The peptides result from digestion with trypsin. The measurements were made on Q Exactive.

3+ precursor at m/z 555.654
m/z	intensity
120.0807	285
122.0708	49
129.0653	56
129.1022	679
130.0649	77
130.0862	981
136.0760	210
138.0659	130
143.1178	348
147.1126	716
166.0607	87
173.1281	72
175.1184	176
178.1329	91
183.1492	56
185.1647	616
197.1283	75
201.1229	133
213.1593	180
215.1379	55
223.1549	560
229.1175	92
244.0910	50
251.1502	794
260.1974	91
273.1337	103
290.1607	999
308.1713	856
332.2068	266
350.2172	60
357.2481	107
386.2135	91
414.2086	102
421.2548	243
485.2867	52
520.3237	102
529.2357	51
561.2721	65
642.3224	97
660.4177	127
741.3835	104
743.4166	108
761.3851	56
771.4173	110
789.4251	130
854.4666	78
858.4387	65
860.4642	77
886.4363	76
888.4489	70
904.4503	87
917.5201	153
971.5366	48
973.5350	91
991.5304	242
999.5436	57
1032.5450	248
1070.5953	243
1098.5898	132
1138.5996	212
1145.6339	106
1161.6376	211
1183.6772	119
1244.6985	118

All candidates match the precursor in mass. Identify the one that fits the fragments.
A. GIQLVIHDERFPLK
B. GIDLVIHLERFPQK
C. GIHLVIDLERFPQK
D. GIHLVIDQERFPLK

D

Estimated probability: 0.99
Peak assignments: 147.1126 y1, 260.1974 y2, 357.2481 y3, 660.4177 y5, 917.5201 y7, 1032.5450 y8, 1145.6339 y9, 1244.6985 y10, 308.1713 b3, 421.2548 b4, 520.3237 b5, 1161.6376 b10, 129.1022 y1-H2O, 130.0862 y1-NH3, 290.1607 b3-H2O, 143.1178 a2, 185.1647 int. LV-CO, 201.1229 int. ID-CO, 213.1593 int. LV, 223.1549 int. IH-CO, 229.1175 int. ID, 244.0910 int. DQ, 251.1502 int. IH, 350.2172 int. HLV, 414.2086 int. QER, 529.2357 int. DQER, 120.0807 Imm-F